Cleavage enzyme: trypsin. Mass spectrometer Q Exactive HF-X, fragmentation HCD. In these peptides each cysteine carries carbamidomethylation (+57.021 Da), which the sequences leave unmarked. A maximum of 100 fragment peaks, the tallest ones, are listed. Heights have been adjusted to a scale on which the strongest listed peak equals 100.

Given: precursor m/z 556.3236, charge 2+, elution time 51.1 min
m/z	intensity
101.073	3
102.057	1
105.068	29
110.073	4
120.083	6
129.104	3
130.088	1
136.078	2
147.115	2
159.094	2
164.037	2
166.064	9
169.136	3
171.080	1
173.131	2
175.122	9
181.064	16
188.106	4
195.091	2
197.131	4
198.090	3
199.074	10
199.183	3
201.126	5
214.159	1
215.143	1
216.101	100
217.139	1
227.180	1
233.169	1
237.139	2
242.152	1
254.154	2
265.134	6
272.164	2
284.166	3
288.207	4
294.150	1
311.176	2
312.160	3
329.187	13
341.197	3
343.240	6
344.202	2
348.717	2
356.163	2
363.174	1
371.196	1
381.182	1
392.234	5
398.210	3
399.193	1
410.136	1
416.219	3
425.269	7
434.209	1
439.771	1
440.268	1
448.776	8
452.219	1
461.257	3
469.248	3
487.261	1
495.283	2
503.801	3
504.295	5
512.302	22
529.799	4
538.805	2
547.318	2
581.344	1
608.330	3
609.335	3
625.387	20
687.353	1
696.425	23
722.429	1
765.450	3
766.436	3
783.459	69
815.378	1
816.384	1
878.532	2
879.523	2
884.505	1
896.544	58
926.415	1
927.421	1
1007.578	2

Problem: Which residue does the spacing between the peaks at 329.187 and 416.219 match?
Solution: Subtraction gives 87.032, which matches the residue mass of serine (S) (87.032).

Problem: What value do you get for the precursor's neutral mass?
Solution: Multiplying (m/z − 1.00728) by 2 gives a neutral mass of 1110.633 Da.

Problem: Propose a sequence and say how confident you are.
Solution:
1) SQLSALSHIR (99%)

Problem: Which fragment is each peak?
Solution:
101.073: imm(Q)
110.073: imm(H)
173.131: int(LS-CO)
175.122: y(1)
188.106: a(2)
198.090: b(2)-H2O
199.074: b(2)-NH3
201.126: int(LS)
214.159: int(QL-CO)
216.101: b(2)
242.152: int(QL)
254.154: int(LSA-H2O)
272.164: int(LSA)
288.207: y(2)
311.176: b(3)-H2O
312.160: b(3)-NH3
329.187: b(3)
348.717: y(6)++
392.234: y(7)++
398.210: b(4)-H2O
399.193: b(4)-NH3
416.219: b(4)
425.269: y(3)
439.771: y(8)-H2O++
448.776: y(8)++
469.248: b(5)-H2O
487.261: b(5)
503.801: y(9)-H2O++
504.295: y(9)-NH3++
512.302: y(4)
547.318: parent-H2O++
625.387: y(5)
696.425: y(6)
765.450: y(7)-H2O
766.436: y(7)-NH3
783.459: y(7)
878.532: y(8)-H2O
879.523: y(8)-NH3
896.544: y(8)
1007.578: y(9)-NH3

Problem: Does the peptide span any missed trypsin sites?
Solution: No missed sites.

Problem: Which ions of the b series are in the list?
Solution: b2, b3, b4 and b5.

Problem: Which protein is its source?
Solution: Bacteriocin immunity protein (BTBSAS_260014, A0A2X0S7H9, Brochothrix thermosphacta), residues 83 to 92.

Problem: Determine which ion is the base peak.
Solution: The peak at m/z 216.101 is assigned to b(2), which represents the first 2 residues (SQ), charge 1+.